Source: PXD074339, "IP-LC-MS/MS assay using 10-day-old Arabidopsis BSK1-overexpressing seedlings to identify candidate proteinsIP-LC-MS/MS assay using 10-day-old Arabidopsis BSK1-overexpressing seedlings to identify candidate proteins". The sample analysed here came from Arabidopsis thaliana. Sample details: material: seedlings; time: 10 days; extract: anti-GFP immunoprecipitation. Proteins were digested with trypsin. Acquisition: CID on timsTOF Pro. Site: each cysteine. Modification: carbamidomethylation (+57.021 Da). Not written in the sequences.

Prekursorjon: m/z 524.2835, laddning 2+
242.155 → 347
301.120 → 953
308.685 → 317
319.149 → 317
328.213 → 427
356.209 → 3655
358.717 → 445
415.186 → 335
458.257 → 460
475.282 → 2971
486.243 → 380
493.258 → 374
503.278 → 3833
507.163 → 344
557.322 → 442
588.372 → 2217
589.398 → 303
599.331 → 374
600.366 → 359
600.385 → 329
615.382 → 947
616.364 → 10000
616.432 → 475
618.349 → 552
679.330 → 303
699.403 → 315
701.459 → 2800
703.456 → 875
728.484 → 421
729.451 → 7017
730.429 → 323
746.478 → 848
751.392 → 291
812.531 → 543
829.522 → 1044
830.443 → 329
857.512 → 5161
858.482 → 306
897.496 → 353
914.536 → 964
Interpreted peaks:
* 242.155 = internal LQ
* 301.120 = y3-H2O
* 308.685 = b5^2
* 328.213 = a3
* 356.209 = b3
* 415.186 = y4-NH3
* 475.282 = a4
* 503.278 = b4
* 588.372 = a5
* 599.331 = b5-NH3
* 616.364 = b5
* 701.459 = a6
* 729.451 = b6
* 829.522 = a7
* 857.512 = b7
* 897.496 = b8-NH3
* 914.536 = b8
Leading candidate: RAQFILQGD
Match probability: 99%
Runners-up: none found
Mods: none
Calculated mass: 1046.5509 Da
Bond coverage: 6 of 8
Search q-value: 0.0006
Observed mass: 1046.552 Da
Peptide ends: one end was not made by the enzyme
Stretches of unproven order: R1-Q3